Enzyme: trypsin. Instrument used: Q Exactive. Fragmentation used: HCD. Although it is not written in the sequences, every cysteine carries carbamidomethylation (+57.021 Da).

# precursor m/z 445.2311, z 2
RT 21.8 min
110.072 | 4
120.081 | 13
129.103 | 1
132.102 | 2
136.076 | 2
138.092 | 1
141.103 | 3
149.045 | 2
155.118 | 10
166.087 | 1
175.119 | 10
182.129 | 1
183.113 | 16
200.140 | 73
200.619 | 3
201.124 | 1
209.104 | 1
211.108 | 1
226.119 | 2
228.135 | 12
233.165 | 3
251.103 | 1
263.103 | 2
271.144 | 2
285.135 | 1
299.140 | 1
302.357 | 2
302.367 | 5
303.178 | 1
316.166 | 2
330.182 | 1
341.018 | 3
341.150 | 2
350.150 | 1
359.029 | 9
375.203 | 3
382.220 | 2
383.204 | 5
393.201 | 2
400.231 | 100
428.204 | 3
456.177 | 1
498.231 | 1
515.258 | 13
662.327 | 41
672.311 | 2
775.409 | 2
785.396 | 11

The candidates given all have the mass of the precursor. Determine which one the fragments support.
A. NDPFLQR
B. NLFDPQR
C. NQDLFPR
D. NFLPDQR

B (NLFDPQR). In terms of matched b and y ions, the counts are 3 for A, 8 for B, 2 for C and 5 for D.

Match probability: 99%
Fragment ions: 120.081 [Imm-F]; 175.119 [y1]; 200.140 [a2]; 211.108 [b2-NH3]; 226.119 [int PQ]; 228.135 [b2]; 263.103 [int FD]; 303.178 [y2]; 375.203 [b3]; 382.220 [y3-H2O]; 383.204 [y3-NH3]; 400.231 [y3]; 498.231 [y4-NH3]; 515.258 [y4]; 662.327 [y5]; 775.409 [y6]